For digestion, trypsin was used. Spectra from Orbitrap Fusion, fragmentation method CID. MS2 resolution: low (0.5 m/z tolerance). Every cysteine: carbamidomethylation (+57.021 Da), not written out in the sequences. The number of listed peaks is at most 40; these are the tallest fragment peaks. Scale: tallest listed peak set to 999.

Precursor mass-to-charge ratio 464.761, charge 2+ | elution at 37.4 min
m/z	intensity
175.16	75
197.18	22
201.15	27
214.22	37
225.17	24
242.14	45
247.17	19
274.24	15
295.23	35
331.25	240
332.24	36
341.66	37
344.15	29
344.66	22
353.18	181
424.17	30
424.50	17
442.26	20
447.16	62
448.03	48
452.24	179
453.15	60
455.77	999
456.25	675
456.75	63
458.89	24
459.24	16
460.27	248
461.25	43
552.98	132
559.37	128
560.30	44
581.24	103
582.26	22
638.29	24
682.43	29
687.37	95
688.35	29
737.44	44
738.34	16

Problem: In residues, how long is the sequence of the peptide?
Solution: Number of residues: 8.

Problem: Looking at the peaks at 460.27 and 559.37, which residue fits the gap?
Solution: Subtraction gives 99.10, which matches the residue mass of valine (V) (99.07).

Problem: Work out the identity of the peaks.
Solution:
y1: 175.16
y2: 274.24
y3: 331.25
y4: 460.27
y5: 559.37
y6: 687.37
b2: 242.14
y4-H2O: 442.26
b2-NH3: 225.17
b3-NH3: 353.18
b4-NH3: 452.24
b5-NH3: 581.24
b6-NH3: 638.29
b7-NH3: 737.44
a2: 214.22
precursor-H2O 2+: 455.77
b4-NH3 M+1: 453.15
y4 M+1: 461.25
y5 M+1: 560.30
b5-NH3 M+1: 582.26
y6 M+1: 688.35
b7-NH3 M+1: 738.34

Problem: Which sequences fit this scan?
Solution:
#1 QIQVEGVR (99%)

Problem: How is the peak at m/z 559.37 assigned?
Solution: At m/z 559.37: y5, corresponding to the last 5 residues (VEGVR), charge 1+.

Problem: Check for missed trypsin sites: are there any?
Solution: No missed sites.